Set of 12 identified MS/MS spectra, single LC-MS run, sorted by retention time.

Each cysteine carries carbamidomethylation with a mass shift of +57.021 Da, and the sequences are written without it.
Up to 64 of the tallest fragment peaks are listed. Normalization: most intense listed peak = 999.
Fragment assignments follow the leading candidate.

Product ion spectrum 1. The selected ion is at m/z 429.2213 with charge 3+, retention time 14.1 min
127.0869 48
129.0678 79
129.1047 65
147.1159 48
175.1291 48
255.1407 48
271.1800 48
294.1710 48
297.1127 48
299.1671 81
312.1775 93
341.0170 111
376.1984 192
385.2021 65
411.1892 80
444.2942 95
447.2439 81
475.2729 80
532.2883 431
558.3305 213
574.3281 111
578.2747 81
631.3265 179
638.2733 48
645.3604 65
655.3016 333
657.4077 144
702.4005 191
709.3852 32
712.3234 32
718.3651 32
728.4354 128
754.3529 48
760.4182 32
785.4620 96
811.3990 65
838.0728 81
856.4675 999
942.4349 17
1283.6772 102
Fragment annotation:
y3 +SNR	376.1984
y5 +GV	532.2883
b6	655.3016
b8 +VG	811.3990
b6-17	638.2733
ID: KDQGPEVGVSNR - 0.90
Modified residues: none
Molecular formula: C52H88N18O20
Calculated monoisotopic mass: 1284.6422 Da
Explained intensity: 22%

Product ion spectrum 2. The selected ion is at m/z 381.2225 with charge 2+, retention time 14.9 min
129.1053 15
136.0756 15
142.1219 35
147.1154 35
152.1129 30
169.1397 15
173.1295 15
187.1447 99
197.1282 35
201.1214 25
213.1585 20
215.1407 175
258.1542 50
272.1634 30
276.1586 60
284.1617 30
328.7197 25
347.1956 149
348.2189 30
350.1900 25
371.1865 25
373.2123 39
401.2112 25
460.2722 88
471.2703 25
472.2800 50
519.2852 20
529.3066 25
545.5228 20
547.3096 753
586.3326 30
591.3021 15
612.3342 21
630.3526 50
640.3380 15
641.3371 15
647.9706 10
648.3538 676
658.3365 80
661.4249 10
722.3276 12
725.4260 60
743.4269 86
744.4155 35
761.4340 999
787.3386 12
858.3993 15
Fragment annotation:
y1 +K	147.1154
y2 +E	276.1586
y3 +A	347.1956
y4 +I	460.2722
y5 +S	547.3096
y6 +T	648.3538
b2 +LT	215.1407
y5-18	529.3066
y6-18	630.3526
b2-18	197.1282
b3-18	284.1617
a2	187.1447
int SIA	272.1634
int TSIA	373.2123
ID: LTSIAEK - 0.98
Modified residues: none
Molecular formula: C33H60N8O12
Calculated monoisotopic mass: 760.4331 Da
Explained intensity: 54%

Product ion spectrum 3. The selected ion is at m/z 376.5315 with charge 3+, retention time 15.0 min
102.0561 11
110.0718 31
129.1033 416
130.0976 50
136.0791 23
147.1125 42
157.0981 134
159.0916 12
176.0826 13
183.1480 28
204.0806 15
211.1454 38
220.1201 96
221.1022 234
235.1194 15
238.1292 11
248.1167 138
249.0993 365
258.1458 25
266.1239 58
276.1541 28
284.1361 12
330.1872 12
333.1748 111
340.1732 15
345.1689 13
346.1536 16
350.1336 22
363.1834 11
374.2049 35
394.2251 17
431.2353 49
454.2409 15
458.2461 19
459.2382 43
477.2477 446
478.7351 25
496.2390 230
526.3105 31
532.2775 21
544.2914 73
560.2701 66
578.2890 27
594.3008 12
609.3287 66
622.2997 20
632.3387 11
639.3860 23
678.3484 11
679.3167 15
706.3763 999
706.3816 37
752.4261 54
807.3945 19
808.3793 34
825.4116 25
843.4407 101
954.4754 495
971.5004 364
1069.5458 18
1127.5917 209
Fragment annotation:
y1 +K	147.1125
y2 +E	276.1541
y3 +G	333.1748
y4 +Y	496.2390
y5 +L	609.3287
y6 +P	706.3763
y7 +H	843.4407
y8 +Q	971.5004
b2 +GV	157.0981
y2-18	258.1458
y7-18	825.4116
y8-17	954.4754
y8-18^2	477.2477
a2	129.1033
int PL-28	183.1480
int PL	211.1454
int HP	235.1194
int QH-28	238.1292
int QH	266.1239
int YGE	350.1336
int PLY	374.2049
int PLYGE	560.2701
imm(E)	102.0561
imm(H)	110.0718
ID: GVQHPLYGEK - 0.99
Modified residues: none
Molecular formula: C51H78N14O15
Calculated monoisotopic mass: 1126.5771 Da
Explained intensity: 68%

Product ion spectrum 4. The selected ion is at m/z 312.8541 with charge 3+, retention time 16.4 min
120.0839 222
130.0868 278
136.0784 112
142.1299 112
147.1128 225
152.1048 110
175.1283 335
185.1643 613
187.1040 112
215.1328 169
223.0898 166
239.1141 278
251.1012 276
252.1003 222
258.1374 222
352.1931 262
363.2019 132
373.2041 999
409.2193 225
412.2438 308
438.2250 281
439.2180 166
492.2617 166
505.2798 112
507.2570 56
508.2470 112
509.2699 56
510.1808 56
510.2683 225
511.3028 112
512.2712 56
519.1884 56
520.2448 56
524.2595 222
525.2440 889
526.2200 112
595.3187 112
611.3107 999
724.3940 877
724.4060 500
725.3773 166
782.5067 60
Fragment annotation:
y1 +K	147.1128
y3 +PE	373.2041
y3^2	187.1040
y4 +H	510.2683
y5 +T	611.3107
y6 +L	724.3940
y7^2 +V	412.2438
y1-17	130.0868
y4-18	492.2617
a2	185.1643
int TH	239.1141
int LTH	352.1931
ID: LVLTHPEK - 0.99
Modified residues: none
Molecular formula: C43H73N11O12
Calculated monoisotopic mass: 935.5440 Da
Explained intensity: 49%

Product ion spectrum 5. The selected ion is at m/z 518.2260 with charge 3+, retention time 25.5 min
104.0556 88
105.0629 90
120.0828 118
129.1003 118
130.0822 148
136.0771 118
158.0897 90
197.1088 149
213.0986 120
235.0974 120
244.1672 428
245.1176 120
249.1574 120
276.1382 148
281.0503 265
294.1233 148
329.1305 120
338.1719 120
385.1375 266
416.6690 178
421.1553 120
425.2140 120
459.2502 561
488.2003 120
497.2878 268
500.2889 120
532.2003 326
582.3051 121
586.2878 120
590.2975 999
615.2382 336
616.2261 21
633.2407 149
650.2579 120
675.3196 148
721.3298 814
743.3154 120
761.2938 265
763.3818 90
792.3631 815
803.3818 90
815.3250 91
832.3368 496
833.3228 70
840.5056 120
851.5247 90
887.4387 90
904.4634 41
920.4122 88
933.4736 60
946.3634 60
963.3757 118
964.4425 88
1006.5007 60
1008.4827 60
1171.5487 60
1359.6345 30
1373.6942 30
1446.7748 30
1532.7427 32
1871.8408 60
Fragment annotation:
y2 +PK	244.1672
y4 +SQ	459.2502
y5 +M	590.2975
y6 +M	721.3298
y7 +A	792.3631
y8 +Q	920.4122
b4	532.2003
b5 +T	633.2407
b6 +Q	761.2938
b7 +A	832.3368
b7^2	416.6690
b8 +M	963.3757
y1-18	129.1003
b5-18	615.2382
b7-17	815.3250
b8-17	946.3634
int AMMS	421.1553
imm(M)	104.0556
imm(F)	120.0828
ID: SHCFTQAMMSQPK - 0.99
Modified residues: only the fixed ones
Molecular formula: C64H101N19O20S3
Calculated monoisotopic mass: 1551.6632 Da
Explained intensity: 58%

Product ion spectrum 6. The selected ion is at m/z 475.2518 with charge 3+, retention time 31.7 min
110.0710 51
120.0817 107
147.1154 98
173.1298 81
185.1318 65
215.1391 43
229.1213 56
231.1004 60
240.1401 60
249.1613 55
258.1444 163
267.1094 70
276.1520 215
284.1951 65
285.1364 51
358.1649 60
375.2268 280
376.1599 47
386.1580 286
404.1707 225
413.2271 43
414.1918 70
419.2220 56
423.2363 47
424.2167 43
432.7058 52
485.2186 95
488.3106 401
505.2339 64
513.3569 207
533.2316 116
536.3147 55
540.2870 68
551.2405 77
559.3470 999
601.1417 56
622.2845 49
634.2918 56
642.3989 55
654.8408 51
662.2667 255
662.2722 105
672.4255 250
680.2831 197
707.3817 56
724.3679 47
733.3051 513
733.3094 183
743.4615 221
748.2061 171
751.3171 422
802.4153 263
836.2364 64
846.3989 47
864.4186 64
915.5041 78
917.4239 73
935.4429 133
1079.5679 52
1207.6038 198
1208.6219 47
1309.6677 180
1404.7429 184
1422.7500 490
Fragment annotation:
y1 +K	147.1154
y2 +E	276.1520
y3 +V	375.2268
y4 +L	488.3106
y5 +A	559.3470
y6 +I	672.4255
y7 +A	743.4615
b2 +EH	267.1094
b3 +H	404.1707
b4 +F	551.2405
b5 +E	680.2831
b6 +A	751.3171
b6^2	376.1599
b7 +I	864.4186
b7^2	432.7058
b8 +A	935.4429
y2-18	258.1444
b3-18	386.1580
b4-18	533.2316
b5-18	662.2667
b6-18	733.3051
b7-18	846.3989
b8-18	917.4239
precursor	1422.7500
int VE	229.1213
int HF	285.1364
int HFEA	485.2186
imm(H)	110.0710
imm(F)	120.0817
ID: EHHFEAIALVEK via the M+1 peak - 0.90
Modified residues: none
Molecular formula: C65H99N17O19
Calculated monoisotopic mass: 1421.7303 Da
Explained intensity: 67%

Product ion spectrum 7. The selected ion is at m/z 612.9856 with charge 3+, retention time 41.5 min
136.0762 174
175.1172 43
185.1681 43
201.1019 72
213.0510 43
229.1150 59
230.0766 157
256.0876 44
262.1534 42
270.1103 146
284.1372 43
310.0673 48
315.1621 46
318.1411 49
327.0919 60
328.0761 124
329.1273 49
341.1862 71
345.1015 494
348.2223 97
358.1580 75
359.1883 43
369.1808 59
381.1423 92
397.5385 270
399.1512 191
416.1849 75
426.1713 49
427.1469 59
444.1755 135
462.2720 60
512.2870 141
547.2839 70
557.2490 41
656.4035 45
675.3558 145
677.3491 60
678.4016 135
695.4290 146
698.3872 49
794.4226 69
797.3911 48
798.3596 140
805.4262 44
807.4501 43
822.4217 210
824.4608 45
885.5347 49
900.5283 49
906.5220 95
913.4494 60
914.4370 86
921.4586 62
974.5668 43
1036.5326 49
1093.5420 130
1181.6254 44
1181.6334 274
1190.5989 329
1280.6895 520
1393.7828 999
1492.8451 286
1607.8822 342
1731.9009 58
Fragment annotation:
y1 +R	175.1172
y6	695.4290
y6^2	348.2223
y7 +E	824.4608
y8^2 +V	462.2720
y10 +EE	1181.6254
y11 +V	1280.6895
y12 +L	1393.7828
y13 +V	1492.8451
y14 +D	1607.8822
b2 +DN	230.0766
b3 +D	345.1015
b4 +V	444.1755
b5 +L	557.2490
y6-17	678.4016
y7-17	807.4501
y8-17	906.5220
b2-17	213.0510
b3-18	327.0919
b3-17	328.0761
b4-17	427.1469
int VEE	358.1580
ID: DNDVLVEEVEPAPVRR - 0.99
Modified residues: none
Molecular formula: C78H129N23O28
Calculated monoisotopic mass: 1835.9377 Da
Explained intensity: 51%

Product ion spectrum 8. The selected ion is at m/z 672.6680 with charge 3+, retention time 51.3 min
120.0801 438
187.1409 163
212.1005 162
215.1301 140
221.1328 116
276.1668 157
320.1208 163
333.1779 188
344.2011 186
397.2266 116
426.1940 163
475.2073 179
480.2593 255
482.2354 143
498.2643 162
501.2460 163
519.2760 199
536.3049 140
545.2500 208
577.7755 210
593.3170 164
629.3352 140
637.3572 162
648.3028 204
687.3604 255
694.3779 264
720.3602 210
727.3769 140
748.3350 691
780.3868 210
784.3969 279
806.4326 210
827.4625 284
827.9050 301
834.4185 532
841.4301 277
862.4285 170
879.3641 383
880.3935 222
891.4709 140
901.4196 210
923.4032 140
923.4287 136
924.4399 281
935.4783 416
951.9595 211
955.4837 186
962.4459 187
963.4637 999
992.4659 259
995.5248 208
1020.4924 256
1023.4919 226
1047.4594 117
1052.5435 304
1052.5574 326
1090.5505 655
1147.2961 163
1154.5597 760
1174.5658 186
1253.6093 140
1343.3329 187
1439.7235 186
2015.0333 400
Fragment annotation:
y9	1154.5597
y9^2	577.7755
y10 +V	1253.6093
y11 +W	1439.7235
y11^2	720.3602
y12^2 +Q	784.3969
y13^2 +S	827.9050
y14^2 +F	901.4196
y15^2 +T	951.9595
b7	862.4285
b3-18	344.2011
a2	187.1409
int SQWV	501.2460
imm(F)	120.0801
ID: ITFSQWVPLM[Oxidation]DESYRK - 0.90
Modified residues: oxidation on M10
Molecular formula: C92H138N22O27S
Calculated monoisotopic mass: 2014.9822 Da
Explained intensity: 23%

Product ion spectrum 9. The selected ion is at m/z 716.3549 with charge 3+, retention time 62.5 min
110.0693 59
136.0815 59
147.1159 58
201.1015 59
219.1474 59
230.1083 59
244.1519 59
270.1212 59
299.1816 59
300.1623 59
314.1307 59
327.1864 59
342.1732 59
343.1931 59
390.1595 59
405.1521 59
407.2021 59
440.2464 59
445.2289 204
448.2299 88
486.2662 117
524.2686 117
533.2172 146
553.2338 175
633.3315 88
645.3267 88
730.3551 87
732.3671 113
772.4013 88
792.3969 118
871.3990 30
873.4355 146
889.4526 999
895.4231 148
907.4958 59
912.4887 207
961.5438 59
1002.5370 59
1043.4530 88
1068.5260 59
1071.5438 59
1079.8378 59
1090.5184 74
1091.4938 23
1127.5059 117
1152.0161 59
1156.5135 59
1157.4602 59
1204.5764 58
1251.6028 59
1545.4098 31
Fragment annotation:
y5	645.3267
y6 +F	792.3969
y7 +P	889.4526
y7^2	445.2289
y8 +L	1002.5370
b2 +TQ	230.1083
b3 +L	343.1931
b4 +P	440.2464
b6 +YE	732.3671
b7 +Y	895.4231
y9-18	1071.5438
b9-18	1127.5059
int PYE	390.1595
int PFC	405.1521
ID: TQLPYEYYSLPFCQPIK - 0.99
Modified residues: only the fixed ones
Molecular formula: C102H147N21O28S
Calculated monoisotopic mass: 2146.0445 Da
Explained intensity: 44%

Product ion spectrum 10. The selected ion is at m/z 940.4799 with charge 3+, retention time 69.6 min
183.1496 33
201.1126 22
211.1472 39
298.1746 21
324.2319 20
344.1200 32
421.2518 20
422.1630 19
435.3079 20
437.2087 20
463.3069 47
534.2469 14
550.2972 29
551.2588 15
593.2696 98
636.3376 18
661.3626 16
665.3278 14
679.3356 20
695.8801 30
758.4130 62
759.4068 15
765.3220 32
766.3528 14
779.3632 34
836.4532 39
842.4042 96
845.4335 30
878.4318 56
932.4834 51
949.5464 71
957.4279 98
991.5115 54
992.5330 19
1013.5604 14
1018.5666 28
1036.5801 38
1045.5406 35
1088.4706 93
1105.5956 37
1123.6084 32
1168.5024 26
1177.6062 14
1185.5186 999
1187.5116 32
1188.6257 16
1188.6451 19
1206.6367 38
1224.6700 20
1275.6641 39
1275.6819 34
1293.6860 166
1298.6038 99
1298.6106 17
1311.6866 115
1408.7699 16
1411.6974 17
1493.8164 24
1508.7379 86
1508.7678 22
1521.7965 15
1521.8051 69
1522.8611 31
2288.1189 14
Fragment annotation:
y3 +FVR	421.2518
y4 +E	550.2972
y5 +E	679.3356
y6 +Y	842.4042
y7 +D	957.4279
y8 +M	1088.4706
y9 +P	1185.5186
y9^2	593.2696
y10 +L	1298.6106
y11 +L	1411.6974
y12 +P	1508.7379
b4	463.3069
b7 +PEF	836.4532
b8 +L	949.5464
b9 +S	1036.5801
b10 +S	1123.6084
b11 +T	1224.6700
b12 +S	1311.6866
b13 +P	1408.7699
b14 +L	1521.8051
y9-17	1168.5024
b9-18	1018.5666
b10-18	1105.5956
b11-18	1206.6367
b12-18	1293.6860
b13-18^2	695.8801
a4	435.3079
int SPL	298.1746
ID: VILHPEFLSSTSPLLPMDYEEFVR - 0.99
Modified residues: none
Molecular formula: C131H199N29O38S
Calculated monoisotopic mass: 2818.4252 Da
Explained intensity: 70%

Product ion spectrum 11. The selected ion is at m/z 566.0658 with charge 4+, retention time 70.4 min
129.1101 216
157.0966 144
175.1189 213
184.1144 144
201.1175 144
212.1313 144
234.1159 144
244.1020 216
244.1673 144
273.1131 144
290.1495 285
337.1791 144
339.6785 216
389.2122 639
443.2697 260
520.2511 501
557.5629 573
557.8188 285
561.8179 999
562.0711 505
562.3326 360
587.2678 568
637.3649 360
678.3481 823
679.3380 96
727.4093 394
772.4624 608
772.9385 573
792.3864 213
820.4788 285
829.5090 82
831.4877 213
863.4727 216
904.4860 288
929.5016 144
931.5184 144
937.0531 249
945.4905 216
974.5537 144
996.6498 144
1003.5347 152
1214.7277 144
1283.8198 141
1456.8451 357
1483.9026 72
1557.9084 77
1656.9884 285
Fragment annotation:
y1 +R	175.1189
y2 +D	290.1495
y3 +V	389.2122
y4 +M	520.2511
y8	904.4860
y13	1456.8451
y14^2 +S	772.4624
y15 +L	1656.9884
y15-17^2	820.4788
b5-18	587.2678
b13-17^2	727.4093
precursor-17^4	561.8179
precursor-17^4+i	562.0711
ID: QTCSKLSALLRVLIGTMVDR - 0.90
Modified residues: only the fixed ones
Molecular formula: C96H173N29O29S2
Calculated monoisotopic mass: 2260.2395 Da
Explained intensity: 44%

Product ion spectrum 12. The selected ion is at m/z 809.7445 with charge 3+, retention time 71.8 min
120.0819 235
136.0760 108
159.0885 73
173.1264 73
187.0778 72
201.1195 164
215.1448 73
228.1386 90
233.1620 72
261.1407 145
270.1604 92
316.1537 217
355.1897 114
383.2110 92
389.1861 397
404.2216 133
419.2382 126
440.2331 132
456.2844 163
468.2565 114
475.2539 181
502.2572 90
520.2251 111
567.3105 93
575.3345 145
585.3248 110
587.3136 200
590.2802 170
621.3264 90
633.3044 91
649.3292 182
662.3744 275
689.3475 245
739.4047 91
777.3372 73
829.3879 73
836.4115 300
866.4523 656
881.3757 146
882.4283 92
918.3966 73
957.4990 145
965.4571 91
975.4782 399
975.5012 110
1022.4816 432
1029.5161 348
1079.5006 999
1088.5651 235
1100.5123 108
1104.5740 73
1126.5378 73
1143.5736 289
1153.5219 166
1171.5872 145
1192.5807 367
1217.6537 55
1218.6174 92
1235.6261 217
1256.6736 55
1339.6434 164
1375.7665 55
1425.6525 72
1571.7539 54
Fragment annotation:
y4	404.2216
y5 +A	475.2539
y6 +D	590.2802
y7 +V	689.3475
y8 +F	836.4115
y9 +E	965.4571
y10 +G	1022.4816
y11 +G	1079.5006
y12 +I	1192.5807
y13 +F	1339.6434
b4	456.2844
b5 +M	587.3136
b8 +PYQ	975.5012
b9 +L	1088.5651
b10 +F	1235.6261
y2-17	201.1195
b8-18	957.4990
b10-18	1217.6537
b10-17	1218.6174
int QMPY	520.2251
imm(F)	120.0819
imm(Y)	136.0760
ID: LTLQMPYQLFIGGEFVDAEGAK - 0.99
Modified residues: none
Molecular formula: C112H171N25O33S
Calculated monoisotopic mass: 2426.2192 Da
Explained intensity: 45%

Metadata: Protease for the digest: trypsin.